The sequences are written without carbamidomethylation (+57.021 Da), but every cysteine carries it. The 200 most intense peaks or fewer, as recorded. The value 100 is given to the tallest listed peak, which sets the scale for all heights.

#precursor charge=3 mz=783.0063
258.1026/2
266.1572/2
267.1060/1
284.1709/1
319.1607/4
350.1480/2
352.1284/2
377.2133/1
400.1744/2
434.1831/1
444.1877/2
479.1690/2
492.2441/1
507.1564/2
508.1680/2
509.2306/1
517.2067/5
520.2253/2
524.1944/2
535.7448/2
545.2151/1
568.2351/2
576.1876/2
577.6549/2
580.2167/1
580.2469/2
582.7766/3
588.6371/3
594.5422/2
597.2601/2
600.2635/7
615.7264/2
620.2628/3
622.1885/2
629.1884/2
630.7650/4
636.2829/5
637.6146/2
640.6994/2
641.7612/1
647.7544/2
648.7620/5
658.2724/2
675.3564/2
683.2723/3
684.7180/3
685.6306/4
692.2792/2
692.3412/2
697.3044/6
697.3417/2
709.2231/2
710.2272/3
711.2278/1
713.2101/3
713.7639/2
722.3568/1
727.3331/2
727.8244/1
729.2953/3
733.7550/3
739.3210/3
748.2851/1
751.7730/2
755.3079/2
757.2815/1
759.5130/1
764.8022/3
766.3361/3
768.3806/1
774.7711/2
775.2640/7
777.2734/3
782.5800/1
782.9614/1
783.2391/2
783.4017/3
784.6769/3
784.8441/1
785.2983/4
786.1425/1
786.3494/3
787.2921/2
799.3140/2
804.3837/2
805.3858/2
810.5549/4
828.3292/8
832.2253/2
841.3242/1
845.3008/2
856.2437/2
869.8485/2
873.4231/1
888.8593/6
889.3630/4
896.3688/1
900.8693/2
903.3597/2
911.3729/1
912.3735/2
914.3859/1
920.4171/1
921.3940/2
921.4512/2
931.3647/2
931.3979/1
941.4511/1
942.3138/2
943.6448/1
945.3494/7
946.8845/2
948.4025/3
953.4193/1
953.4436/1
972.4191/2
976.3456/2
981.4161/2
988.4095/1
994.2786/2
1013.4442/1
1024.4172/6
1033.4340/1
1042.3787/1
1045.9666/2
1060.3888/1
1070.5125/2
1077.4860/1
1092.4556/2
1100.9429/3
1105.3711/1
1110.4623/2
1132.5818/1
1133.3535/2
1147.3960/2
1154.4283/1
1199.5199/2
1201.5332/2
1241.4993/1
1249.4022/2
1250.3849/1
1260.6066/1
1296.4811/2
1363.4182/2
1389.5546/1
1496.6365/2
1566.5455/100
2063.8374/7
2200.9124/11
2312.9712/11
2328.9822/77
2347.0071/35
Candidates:
1) QEQGKDFDEAEEHEYVEHK | 0.90
Calculated mass: 2346.0036 Da
Intensity explained: 21%
Bonds covered: 11 of 18
Stretches of unproven order: Q1-E2, G4-K5, D6-D8, E9-A10, Y15-E17
Annotation: 284.1709 (y(2)); 675.3564 (y(5)); 804.3837 (y(6)); 941.4511 (y(7)); 535.7448 (y(8) 2+); 1199.5199 (y(9)); 600.2635 (y(9) 2+); 888.8593 (y(14) 2+); 981.4161 (y(16) 2+); 697.3044 (y(17) 3+); 258.1026 (b(2)); 948.4025 (b(8)); 2063.8374 (b(17)); 2200.9124 (b(18)); 1100.9429 (b(18) 2+); 266.1572 (y(2)-H2O); 1496.6365 (y(12)-H2O); 972.4191 (y(16)-H2O 2+); 931.3647 (b(8)-NH3); 630.7650 (b(11)-NH3 2+); 1389.5546 (b(12)-NH3); 828.3292 (b(14)-NH3 2+); 1092.4556 (b(18)-NH3 2+); 2347.0071 (p); 889.3630 (y(14) 2+ iso1)

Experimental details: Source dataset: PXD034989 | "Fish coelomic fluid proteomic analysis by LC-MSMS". The protein sample was treated with trypsin for digestion. The experiment used timsTOF Pro as its mass spectrometer.